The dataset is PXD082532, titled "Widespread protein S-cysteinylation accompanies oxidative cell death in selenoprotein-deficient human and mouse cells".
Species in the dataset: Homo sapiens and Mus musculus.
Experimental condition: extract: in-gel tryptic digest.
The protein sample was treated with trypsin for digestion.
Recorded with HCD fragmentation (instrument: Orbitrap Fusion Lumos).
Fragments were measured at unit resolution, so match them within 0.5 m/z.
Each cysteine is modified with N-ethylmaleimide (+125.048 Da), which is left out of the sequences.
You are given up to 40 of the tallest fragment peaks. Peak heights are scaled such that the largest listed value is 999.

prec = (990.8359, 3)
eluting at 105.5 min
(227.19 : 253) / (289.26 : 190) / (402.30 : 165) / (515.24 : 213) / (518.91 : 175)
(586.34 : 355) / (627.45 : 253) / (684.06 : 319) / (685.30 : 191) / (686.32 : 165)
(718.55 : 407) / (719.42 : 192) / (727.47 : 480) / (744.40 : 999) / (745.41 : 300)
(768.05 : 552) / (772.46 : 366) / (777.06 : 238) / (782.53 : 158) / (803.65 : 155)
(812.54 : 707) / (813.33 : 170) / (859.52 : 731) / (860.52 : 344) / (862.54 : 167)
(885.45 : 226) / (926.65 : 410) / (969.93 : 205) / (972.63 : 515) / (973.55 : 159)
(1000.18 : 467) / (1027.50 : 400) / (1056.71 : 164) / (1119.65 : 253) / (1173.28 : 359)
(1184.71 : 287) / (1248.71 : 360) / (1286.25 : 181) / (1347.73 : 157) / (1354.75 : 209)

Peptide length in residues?
27 amino acid residues.

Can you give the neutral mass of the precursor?
2969.486 Da, found by subtracting 1.00728 from the m/z and multiplying the difference by 3.

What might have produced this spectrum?
- (pyro)-QSPEHNLTHPELSVAVEM(ox)LSSVALINR (99%)

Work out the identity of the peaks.
y2 at 289.26, y3 at 402.30, y4 at 515.24, y5 at 586.34, y7 at 772.46, y8 at 859.52, y9 at 972.63, y10 at 1119.65, y11 at 1248.71, y12 at 1347.73, b9 at 1027.50, b11(2+) at 627.45, b12(2+) at 684.06, b13(2+) at 727.47, b14(2+) at 777.06, b15(2+) at 812.54, b17(2+) at 926.65, b18(2+) at 1000.18, b19(2+) at 1056.71, b13-H2O(2+) at 718.55, b14-H2O(2+) at 768.05, y8 iso1 at 860.52, y9 iso1 at 973.55

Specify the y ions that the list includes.
y2, y3, y4, y5, y7, y8, y9, y10, y11 and y12.

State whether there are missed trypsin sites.
No missed sites.